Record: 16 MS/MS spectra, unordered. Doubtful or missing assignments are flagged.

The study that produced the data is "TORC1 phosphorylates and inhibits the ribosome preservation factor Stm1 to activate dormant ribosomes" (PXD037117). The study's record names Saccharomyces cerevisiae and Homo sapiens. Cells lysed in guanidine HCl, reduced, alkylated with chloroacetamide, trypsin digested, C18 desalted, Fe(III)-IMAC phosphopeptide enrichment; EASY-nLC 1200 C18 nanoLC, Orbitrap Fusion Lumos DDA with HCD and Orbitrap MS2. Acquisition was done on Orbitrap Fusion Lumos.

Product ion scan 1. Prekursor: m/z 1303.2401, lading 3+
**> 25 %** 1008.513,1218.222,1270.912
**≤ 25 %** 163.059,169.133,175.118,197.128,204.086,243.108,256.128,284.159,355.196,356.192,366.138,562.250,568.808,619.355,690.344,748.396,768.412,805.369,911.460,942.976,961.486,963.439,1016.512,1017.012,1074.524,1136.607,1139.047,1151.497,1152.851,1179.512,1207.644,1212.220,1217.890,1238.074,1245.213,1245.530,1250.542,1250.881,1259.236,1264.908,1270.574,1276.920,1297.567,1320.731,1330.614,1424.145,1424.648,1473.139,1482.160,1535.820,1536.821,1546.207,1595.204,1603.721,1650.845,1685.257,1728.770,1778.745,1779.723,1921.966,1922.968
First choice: no peptide assigned

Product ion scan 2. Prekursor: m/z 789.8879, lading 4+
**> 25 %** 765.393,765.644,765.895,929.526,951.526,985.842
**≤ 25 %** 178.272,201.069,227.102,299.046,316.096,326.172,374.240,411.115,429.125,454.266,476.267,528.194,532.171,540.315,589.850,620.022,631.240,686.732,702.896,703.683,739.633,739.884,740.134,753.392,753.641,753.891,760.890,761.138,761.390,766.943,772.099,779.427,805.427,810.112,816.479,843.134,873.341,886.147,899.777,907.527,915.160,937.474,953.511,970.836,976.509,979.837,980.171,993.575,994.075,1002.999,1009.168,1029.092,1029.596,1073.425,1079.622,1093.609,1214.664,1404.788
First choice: MS(+79.97)DSEVNQEAKPEVKPEVKPETHINLK, probability 90% or MSDS(+79.97)EVNQEAKPEVKPEVKPETHINLK, probability 10%
Matched peaks under the best match: b2-H3PO4 at 201.069, internal PE at 227.102, b2 at 299.046, b3-H3PO4 at 316.096, internal PEV at 326.172, y3 at 374.240, internal KPEV at 454.266, y8^2 at 476.267, b5-H3PO4 at 532.171, y9^2 at 540.315, y10^2 at 589.850, y16^3 at 620.022, b6-H3PO4 at 631.240, y12^2 at 702.896, precursor-H3PO4^4 at 765.393, precursor-H3PO4^4 isotope at 765.644, precursor-H3PO4^4 2nd isotope at 765.895, y13^2 at 766.943, y20^3 at 772.099, y21^3 at 810.112, y14^2 at 816.479, y22^3 at 843.134, b8-H3PO4 at 873.341, y23^3 at 886.147, y24^3 at 915.160, y16^2 at 929.526, y8 at 951.526, y25^3 at 953.511, y17^2 at 993.575, y17^2 isotope at 994.075, y26^3 at 1009.168, y18^2 at 1029.092, y18^2 isotope at 1029.596, b10-H3PO4 at 1073.425, y9 at 1079.622, y19^2 at 1093.609, y21^2 at 1214.664, y12 at 1404.788

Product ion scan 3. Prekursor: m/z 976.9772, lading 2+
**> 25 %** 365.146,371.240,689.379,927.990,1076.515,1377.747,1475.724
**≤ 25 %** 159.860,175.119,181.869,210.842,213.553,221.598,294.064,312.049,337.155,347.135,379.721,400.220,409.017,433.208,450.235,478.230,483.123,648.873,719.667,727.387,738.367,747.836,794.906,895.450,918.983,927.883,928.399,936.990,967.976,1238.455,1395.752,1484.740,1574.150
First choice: not identified

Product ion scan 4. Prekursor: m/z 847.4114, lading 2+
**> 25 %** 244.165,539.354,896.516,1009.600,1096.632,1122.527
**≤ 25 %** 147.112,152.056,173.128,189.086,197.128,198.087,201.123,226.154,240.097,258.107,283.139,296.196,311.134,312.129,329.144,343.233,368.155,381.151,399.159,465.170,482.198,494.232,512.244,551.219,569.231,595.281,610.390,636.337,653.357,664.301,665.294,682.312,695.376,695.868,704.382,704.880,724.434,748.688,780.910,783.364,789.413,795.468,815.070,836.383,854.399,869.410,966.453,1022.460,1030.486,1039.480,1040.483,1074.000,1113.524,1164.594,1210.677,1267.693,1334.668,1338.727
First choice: STS(+79.97)AGNSITANAPVVPK, probability 80% or S(+79.97)TSAGNSITANAPVVPK, probability 10% or ST(+79.97)SAGNSITANAPVVPK, probability 5%
Matched peaks under the best match: y1 at 147.112, internal SI-CO at 173.128, b2 at 189.086, internal PV at 197.128, internal SI at 201.123, y2-H2O at 226.154, y2 at 244.165, b3-H3PO4 at 258.107, internal NAP at 283.139, internal PVV at 296.196, b4-H3PO4 at 329.144, y3 at 343.233, y5 at 539.354, y6 at 610.390, y15-H3PO4^2 at 704.382, y15-H3PO4^2 isotope at 704.880, y7 at 724.434, y8 at 795.468, y9 at 896.516, y10 at 1009.600, y11 at 1096.632, y12 at 1210.677, y13 at 1267.693, y14 at 1338.727

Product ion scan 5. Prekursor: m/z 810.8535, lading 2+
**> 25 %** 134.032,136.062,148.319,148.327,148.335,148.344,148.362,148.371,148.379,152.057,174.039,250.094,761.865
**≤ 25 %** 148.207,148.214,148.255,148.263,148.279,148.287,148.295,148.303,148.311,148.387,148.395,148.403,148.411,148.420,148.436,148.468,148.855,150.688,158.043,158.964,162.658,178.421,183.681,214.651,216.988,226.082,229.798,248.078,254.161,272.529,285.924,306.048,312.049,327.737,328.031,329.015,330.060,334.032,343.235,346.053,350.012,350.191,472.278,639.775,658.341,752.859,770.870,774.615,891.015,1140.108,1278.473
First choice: unidentified

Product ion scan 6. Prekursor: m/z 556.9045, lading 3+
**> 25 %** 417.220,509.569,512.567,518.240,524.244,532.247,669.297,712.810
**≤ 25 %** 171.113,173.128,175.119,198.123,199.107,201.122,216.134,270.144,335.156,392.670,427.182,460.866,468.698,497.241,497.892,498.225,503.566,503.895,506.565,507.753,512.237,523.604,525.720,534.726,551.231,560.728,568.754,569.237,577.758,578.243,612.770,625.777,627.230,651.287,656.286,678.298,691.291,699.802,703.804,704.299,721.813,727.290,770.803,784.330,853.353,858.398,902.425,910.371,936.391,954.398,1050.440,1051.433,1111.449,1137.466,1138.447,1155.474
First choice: KSSISNTS(+79.97)DHDGANR, probability 95%
Matched peaks: internal SI-CO at 173.128, y1 at 175.119, b2-H2O at 198.123, b2-NH3 at 199.107, internal SI at 201.122, b2 at 216.134, y6^2 at 335.156, y7^2 at 392.670, y4 at 417.220, y8-H3PO4^2 at 427.182, precursor-H3PO4^3 at 524.244, y5 at 532.247, y10-H3PO4^2 at 534.726, precursor-NH3^3 at 551.231, b11-H3PO4^2 at 577.758, y11-H3PO4^2 at 578.243, y11^2 at 627.230, y13-H3PO4^2 at 678.298, y14-H3PO4^2 at 721.813, y13^2 at 727.290, y14^2 at 770.803, y7 at 784.330, y8-H3PO4 at 853.353, b9-H3PO4 at 902.425, y9-H3PO4 at 954.398, b10 at 1137.466, y11-H3PO4 at 1155.474

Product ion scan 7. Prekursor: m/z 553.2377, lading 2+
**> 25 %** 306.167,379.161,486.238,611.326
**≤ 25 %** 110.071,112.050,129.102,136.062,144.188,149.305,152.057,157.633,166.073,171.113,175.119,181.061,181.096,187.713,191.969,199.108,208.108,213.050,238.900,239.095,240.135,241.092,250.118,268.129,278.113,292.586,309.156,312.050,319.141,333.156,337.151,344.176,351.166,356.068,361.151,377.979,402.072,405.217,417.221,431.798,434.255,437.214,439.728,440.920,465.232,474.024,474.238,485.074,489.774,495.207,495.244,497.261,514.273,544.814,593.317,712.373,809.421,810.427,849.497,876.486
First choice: (+42.01)-SS(+79.97)PTPPGGQR, probability 95%
Matched peaks: internal PT-CO at 171.113, y1 at 175.119, internal PT-H2O at 181.096, internal PT at 199.108, y6^2 at 306.167, internal PPGG at 309.156, y8^2 at 405.217, y4 at 417.221, internal PPGGQ at 437.214, y9-H3PO4^2 at 439.728, y5 at 514.273, y6 at 611.326, y7 at 712.373, y8 at 809.421

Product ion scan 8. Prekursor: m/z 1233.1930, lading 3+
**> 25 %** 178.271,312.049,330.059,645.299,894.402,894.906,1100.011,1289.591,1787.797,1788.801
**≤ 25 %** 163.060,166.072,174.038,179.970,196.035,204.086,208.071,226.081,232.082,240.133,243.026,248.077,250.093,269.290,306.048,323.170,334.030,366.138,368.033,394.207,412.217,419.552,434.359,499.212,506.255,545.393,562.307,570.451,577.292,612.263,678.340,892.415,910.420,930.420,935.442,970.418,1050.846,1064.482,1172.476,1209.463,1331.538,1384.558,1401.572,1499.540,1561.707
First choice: no peptide assigned

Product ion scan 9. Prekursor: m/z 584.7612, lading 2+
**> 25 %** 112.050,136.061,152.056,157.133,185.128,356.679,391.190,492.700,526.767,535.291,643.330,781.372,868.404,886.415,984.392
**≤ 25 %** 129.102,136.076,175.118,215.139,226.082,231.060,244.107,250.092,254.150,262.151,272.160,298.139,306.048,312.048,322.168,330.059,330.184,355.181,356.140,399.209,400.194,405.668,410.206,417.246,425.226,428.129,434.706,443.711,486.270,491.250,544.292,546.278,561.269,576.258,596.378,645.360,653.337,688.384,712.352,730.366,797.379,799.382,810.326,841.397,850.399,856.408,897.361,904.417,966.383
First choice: AISSS(+79.97)PFHSR, probability 99%
Matched peaks: a2 at 157.133, y1 at 175.118, b2 at 185.128, b3-H2O at 254.150, y2 at 262.151, b3 at 272.160, y5^2 at 322.168, y6-H3PO4^2 at 356.679, y3 at 399.209, y7-H3PO4^2 at 400.194, y6^2 at 405.668, y8-H3PO4^2 at 443.711, y8^2 at 492.700, y4 at 546.278, y5 at 643.330, y6-H3PO4 at 712.352, y7-H3PO4 at 799.382, y6 at 810.326, y8-H3PO4 at 886.415, y7 at 897.361, y8-H2O at 966.383, y8 at 984.392

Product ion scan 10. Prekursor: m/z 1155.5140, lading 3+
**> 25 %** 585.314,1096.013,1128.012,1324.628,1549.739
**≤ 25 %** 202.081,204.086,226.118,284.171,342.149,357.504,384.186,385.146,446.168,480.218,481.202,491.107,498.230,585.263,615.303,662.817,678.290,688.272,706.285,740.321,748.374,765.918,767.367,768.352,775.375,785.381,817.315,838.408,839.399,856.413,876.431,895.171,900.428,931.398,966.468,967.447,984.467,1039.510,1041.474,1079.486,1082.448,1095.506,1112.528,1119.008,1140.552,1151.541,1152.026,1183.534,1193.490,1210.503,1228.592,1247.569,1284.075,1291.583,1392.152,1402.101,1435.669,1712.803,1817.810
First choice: NSNS(+79.97)ISSLAQQPPM(+15.99)SNYPQPSTYQYPGFHK, probability 80% or NSNSIS(+79.97)SLAQQPPM(+15.99)SNYPQPSTYQYPGFHK, probability 10% or NSNSISS(+79.97)LAQQPPM(+15.99)SNYPQPSTYQYPGFHK, probability 5%
Matched peaks under the best match: b2 at 202.081, internal QP at 226.118, y2 at 284.171, internal PPM(+15.99) at 342.149, b4-H3PO4 at 385.146, internal PM(+15.99)SN at 446.168, b5-H3PO4 at 498.230, b6-H3PO4 at 585.263, y5 at 585.314, y11^2 at 662.817, internal PPM(+15.99)SNY at 706.285, internal PSTYQY at 740.321, y6 at 748.374, y13^2 at 775.375, b8-H3PO4 at 785.381, b9-H3PO4 at 856.413, y7 at 876.431, b10-H3PO4 at 984.467, y18^2 at 1079.486, b10 at 1082.448, y19-CH4SO^2 at 1096.013, b11-H3PO4 at 1112.528, y19-H2O^2 at 1119.008, y19^2 at 1128.012, y9 at 1140.552, y20-NH3^2 at 1183.534, b11-NH3 at 1193.490, b11 at 1210.503, y21-NH3^2 at 1247.569, y22^2 at 1291.583, y11 at 1324.628, y12-NH3 at 1435.669, y13 at 1549.739, y14 at 1712.803, b17-H3PO4 at 1817.810

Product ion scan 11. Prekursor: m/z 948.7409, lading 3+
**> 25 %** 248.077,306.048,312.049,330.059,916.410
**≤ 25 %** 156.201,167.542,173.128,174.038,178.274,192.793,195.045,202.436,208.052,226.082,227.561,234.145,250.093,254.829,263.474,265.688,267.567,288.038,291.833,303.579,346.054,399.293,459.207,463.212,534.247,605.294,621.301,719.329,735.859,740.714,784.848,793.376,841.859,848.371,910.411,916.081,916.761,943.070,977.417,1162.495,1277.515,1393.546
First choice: no confident match

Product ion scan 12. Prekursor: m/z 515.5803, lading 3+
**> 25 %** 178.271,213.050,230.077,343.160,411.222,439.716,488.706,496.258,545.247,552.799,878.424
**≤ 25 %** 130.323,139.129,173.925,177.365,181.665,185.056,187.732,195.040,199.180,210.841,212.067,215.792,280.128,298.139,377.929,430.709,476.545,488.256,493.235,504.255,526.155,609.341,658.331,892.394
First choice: unidentified

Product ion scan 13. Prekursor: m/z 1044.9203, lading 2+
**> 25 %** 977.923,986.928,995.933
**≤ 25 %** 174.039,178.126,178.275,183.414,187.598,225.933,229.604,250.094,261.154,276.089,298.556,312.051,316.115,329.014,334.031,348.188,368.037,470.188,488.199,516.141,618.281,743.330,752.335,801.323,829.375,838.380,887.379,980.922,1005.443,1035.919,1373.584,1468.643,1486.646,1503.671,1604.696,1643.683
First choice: no peptide assigned

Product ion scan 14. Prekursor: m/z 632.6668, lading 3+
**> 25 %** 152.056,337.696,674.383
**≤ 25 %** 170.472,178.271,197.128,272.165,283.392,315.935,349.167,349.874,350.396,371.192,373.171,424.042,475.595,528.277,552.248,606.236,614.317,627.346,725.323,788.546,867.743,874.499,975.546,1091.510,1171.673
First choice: none found

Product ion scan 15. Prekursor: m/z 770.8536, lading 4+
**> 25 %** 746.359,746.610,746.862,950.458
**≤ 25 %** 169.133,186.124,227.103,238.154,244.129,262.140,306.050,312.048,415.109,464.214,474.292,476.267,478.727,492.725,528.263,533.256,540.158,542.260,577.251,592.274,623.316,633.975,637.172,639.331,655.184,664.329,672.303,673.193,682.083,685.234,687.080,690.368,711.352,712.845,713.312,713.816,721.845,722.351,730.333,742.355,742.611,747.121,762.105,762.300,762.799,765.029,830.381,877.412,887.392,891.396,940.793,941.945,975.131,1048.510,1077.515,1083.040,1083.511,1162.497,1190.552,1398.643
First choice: no confident match

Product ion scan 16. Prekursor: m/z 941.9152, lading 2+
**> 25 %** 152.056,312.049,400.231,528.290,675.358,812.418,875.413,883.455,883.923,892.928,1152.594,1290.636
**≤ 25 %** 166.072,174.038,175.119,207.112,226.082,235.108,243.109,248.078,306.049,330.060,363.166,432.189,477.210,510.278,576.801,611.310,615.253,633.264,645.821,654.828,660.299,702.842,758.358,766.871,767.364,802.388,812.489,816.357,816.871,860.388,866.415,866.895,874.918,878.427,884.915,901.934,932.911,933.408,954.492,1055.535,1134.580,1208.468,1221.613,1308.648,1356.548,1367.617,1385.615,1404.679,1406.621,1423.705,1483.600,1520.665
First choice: YAQNSS(+79.97)PTAAHFQPQR, probability 99%
Matched peaks: y1 at 175.119, a2 at 207.112, b2 at 235.108, internal QN at 243.109, b3 at 363.166, y3 at 400.231, b4 at 477.210, y4-H2O at 510.278, y4 at 528.290, y10^2 at 576.801, y11-H3PO4^2 at 611.310, b6-H3PO4 at 633.264, y12-H3PO4^2 at 654.828, y11^2 at 660.299, y5 at 675.358, y6 at 812.418, y14-NH3^2 at 816.357, y14-NH3^2 isotope at 816.871, y15^2 at 860.388, y7 at 883.455, precursor-H3PO4^2 at 892.928, precursor-H2O^2 at 932.911, precursor-NH3^2 at 933.408, y8 at 954.492, y9 at 1055.535, y10-H2O at 1134.580, y10 at 1152.594, b11 at 1208.468, y11-H3PO4 at 1221.613, y12-H3PO4 at 1308.648, b13-H3PO4 at 1385.615, y12 at 1406.621, b13 at 1483.600, y13 at 1520.665